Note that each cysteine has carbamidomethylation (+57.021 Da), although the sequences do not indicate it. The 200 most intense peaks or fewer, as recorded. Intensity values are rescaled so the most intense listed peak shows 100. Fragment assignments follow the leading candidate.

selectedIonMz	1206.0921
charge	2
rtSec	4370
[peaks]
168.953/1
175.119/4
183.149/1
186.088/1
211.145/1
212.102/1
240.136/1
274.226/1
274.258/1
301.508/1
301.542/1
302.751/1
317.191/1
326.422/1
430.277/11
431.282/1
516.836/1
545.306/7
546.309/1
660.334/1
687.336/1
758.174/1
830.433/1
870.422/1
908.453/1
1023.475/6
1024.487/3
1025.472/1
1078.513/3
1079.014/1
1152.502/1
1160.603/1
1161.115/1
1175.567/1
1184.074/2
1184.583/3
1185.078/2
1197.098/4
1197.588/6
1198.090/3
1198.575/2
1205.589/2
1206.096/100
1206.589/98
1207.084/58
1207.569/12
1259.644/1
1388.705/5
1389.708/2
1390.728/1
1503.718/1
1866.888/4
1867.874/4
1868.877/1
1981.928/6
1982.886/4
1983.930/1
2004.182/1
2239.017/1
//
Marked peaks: y1 175.119, y3 317.191, y4 430.277, y5 545.306, y6 660.334, y8 830.433, y11 1160.603, y12 1259.644, y13 1388.705, y14 1503.718, y20^2+ 1078.513, b9 908.453, b10 1023.475, b11 1152.502, b18 1866.888, b19 1981.928, p-H2O^2+ 1197.098, p^2+ 1206.096, internal PL-CO 183.149, internal QG 186.088, internal PL 211.145, y4 isotope 431.282, y5 isotope 546.309, b10 isotope 1024.487, y20^2+ isotope 1079.014, p^2+ isotope 1206.589, p^2+ 2nd isotope 1207.084, y13 isotope 1389.708
Peptide call: GVVPLFGSEDEVTTQGLDDLAAR plus a sodium ion in place of a proton (+21.982 Da), site not determined, good, 90%

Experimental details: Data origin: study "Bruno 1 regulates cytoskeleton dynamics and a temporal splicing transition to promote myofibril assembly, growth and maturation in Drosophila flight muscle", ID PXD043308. In terms of species, the sample is from Drosophila melanogaster. The protease here was trypsin. How were the spectra acquired? On Q Exactive HF, using HCD.